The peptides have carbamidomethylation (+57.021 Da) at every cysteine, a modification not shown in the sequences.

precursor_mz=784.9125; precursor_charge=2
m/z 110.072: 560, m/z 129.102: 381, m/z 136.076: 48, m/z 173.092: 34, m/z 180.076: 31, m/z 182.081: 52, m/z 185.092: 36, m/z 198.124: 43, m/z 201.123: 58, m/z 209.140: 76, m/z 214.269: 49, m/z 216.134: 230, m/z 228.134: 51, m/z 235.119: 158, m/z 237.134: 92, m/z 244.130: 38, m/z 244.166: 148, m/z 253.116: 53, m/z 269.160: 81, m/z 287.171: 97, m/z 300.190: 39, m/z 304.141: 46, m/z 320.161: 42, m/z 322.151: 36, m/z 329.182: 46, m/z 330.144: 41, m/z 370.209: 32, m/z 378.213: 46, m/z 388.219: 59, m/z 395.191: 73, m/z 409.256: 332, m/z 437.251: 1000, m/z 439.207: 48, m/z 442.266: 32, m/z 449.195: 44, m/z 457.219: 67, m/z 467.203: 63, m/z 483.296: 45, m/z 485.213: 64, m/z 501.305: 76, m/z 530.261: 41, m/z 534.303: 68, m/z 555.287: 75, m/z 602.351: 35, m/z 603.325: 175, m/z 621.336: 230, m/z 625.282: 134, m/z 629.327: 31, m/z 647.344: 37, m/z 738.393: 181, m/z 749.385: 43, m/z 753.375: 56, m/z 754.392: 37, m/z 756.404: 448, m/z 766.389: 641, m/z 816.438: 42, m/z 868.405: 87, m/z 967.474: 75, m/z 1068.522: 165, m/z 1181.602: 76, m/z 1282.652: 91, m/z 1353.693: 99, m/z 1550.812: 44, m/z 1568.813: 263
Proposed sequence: SKATLTVDKPSSTAY
Probability correct: 0.99
Mods: none; Calculated mass: 1567.8094 Da; Mass error: +0.7 ppm; Intensity explained: 25%; Backbone bonds with an ion: 10 of 14; Measured neutral mass: 1567.810 Da; Cleavage: one end was not made by the enzyme; Order taken from the database: S1-K2, P10-T13
Explained peaks:
parent: 1568.813
b2: 216.134
y10: 1068.522
y6: 625.282
y13: 1353.693
b3: 287.171
y12: 1282.652
y8: 868.405
b3-H2O: 269.160
b5: 501.305
y11: 1181.602
y9: 967.474
b4: 388.219
y7: 753.375
y2: 253.116
y1: 182.081
Y immonium: 136.076
b5-H2O: 483.296
b2-H2O: 198.124
b8: 816.438
b6: 602.351
b4-H2O: 370.209

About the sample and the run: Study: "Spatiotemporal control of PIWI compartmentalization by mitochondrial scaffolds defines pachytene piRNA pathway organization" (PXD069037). The sample was sourced from Mus musculus. Experimental condition: material: testis; genotype: wild type; time: adult; extract: immunoprecipitate. Cleavage enzyme: trypsin. Acquisition instrument: Q Exactive. These are deconvoluted peaks, so an ion of higher charge, the precursor included, can appear at its 1+ m/z.